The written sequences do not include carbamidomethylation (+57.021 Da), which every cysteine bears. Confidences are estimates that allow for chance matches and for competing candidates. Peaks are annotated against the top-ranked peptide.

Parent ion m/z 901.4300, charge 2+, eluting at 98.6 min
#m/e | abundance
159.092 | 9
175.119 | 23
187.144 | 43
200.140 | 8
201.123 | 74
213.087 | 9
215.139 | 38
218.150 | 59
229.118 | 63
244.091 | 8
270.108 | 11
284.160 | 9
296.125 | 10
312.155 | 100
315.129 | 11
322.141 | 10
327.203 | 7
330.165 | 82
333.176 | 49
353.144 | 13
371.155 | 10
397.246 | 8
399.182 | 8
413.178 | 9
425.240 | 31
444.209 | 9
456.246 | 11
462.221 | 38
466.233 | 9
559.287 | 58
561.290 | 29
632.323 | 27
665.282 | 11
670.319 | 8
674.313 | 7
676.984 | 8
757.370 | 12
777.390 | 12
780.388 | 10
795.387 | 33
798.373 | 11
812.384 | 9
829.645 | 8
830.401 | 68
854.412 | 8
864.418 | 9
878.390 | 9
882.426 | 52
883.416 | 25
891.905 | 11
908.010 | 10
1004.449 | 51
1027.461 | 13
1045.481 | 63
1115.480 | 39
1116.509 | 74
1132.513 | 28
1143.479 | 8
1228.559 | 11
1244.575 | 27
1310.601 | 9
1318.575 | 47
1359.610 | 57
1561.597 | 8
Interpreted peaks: y2 (218.15); y3 (333.18); y4 (462.22); y5 (561.29); y6 (632.32); y7 (795.39); y8 (882.43); y9 (1045.48); y10 (1116.51); y11 (1244.58); y12 (1359.61); b2 (229.12); b3 (330.17); b7 (757.37); y2-H2O (200.14); y4-H2O (444.21); y8-H2O (864.42); y9-H2O (1027.46); b3-H2O (312.16); b4-H2O (425.24); a2 (201.12); int. LT-CO (187.14); int. LT (215.14); int. DQ (244.09); int. DQA (315.13); int. AYS (322.14)
Possible identities:
- DLTLDQAYSYAVEN(deam)AK, probability 0.99
PTMs: deamidation on N14; Source protein: Tryptophan--tRNA ligase, cytoplasmic (WARS1, P23381); Location: 205-220; Precursor neutral mass: 1800.845 Da; Order taken from the database: D1-L2, A15-K16

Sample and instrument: Material from Homo sapiens was analysed. Sample conditions: material: monocyte culture supernatant (secretome); method: SDS-PAGE in-gel digest, nanoLC-MS/MS Q Exactive HCD, label-free. Digestion was done with trypsin. Tandem mass spectra were obtained by HCD.